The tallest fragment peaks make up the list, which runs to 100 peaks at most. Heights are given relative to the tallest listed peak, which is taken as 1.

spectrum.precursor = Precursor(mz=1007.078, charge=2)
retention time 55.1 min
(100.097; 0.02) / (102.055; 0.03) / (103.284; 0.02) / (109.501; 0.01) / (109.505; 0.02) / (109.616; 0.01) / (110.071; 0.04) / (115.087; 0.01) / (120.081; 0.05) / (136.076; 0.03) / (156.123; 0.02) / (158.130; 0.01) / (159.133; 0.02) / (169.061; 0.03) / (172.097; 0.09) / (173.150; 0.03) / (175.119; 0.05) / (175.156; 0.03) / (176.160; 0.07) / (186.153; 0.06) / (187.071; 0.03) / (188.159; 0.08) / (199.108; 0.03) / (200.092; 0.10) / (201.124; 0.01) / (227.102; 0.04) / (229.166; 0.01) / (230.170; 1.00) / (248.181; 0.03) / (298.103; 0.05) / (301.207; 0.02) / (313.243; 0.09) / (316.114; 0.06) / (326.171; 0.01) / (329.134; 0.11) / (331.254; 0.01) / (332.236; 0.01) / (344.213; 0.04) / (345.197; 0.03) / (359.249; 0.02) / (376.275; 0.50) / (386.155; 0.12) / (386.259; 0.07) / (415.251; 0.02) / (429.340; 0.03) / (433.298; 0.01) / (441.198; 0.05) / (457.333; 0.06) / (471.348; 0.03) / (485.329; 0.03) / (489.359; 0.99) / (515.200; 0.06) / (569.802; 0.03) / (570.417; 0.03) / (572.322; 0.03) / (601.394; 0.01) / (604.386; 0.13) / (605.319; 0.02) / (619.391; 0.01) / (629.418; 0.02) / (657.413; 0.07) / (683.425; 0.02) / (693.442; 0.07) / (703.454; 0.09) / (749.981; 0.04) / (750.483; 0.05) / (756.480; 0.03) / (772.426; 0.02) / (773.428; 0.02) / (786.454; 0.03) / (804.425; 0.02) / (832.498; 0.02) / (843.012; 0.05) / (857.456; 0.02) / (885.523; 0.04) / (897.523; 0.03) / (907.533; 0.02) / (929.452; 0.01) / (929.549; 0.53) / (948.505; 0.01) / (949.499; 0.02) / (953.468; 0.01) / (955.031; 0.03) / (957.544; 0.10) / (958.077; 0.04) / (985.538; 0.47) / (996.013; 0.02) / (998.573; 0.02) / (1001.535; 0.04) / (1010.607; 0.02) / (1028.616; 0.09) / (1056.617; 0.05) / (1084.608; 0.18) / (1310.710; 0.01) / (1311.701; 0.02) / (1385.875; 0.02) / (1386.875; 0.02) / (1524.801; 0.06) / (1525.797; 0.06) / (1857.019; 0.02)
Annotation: y1 376.28 | y2 489.36 | y3 604.39 | y4 703.45 | y5 832.50 | y6 929.55 | y7 1028.62 | b6 985.54 | b7 1084.61 | b9 1310.71 | b11 1524.80 | y1-17 359.25 | y2-18 471.35 | y7-18 1010.61 | a6 957.54 | a7 1056.62 | precursor-17^2 998.57 | internal EG-18 169.06 | internal EG 187.07 | internal PE-28 199.11 | internal PE 227.10 | internal EGE-18 298.10 | internal EGE 316.11 | internal VPE 326.17 | internal PEVD 441.20 | immonium E 102.06 | tag ion 230.17 | b11 isotope 1525.80
Best hit: (+229.16)-VEGEIK(+100.02)VPEVDIK(+229.16)
Estimated confidence: highly likely, 85%
Calculated monoisotopic mass: 2012.1447 Da
Share of listed intensity explained: 65%
Cleavages seen: 7 of 12
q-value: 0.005
Measured neutral mass: 2012.141 Da
Residues whose order the peaks leave open: V1-K6

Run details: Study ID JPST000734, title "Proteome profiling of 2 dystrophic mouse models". The sample was obtained from Mus musculus. The sample: strain: C57BL/6 background; material: tibialis anterior muscle; health: mixed: healthy and Duchenne muscular dystrophy models; time: 16 weeks of age; multiplexed genotypes: wild type, mdx, mdx52 (3 mice each); fraction: IEF fraction 13. Digestion: trypsin. Fragmentation was carried out by HCD, with Q Exactive as the instrument.